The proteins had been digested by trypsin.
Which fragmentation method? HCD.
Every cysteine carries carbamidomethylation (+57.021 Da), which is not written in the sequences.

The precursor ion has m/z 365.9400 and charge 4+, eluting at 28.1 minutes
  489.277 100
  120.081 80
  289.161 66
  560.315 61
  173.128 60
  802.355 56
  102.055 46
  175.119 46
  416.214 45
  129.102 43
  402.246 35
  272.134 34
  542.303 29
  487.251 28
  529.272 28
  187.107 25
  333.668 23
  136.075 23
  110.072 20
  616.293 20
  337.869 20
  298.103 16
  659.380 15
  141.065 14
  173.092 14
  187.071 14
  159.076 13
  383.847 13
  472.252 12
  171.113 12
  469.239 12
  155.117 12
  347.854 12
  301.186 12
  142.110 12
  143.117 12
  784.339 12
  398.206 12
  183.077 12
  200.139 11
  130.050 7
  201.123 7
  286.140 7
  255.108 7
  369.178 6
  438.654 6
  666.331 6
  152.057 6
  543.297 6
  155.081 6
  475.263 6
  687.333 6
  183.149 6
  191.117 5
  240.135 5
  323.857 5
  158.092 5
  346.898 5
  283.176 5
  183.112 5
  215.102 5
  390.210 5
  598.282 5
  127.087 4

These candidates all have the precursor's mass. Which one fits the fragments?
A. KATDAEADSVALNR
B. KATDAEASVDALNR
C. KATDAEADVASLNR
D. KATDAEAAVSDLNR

Select C (KATDAEADVASLNR).

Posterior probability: 0.99
Ion assignments: 175.119 is y1 | 289.161 is y2 | 402.246 is y3 | 489.277 is y4 | 560.315 is y5 | 659.380 is y6 | 200.139 is b2 | 301.186 is b3 | 416.214 is b4 | 487.251 is b5 | 616.293 is b6 | 687.333 is b7 | 802.355 is b8 | 158.092 is y1-NH3 | 272.134 is y2-NH3 | 472.252 is y4-NH3 | 542.303 is y5-H2O | 183.112 is b2-NH3 | 283.176 is b3-H2O | 398.206 is b4-H2O | 469.239 is b5-H2O | 598.282 is b6-H2O | 784.339 is b8-H2O | 141.065 is int(AS-H2O) | 143.117 is int(VA-CO) | 155.081 is int(AT-H2O) | 159.076 is int(AS) | 171.113 is int(VA) | 173.092 is int(AT) | 173.128 is int(SL-CO) | 187.071 is int(DA) | 187.107 is int(DV-CO) | 201.123 is int(SL) | 215.102 is int(DV) | 286.140 is int(ADV) | 102.055 is immonium E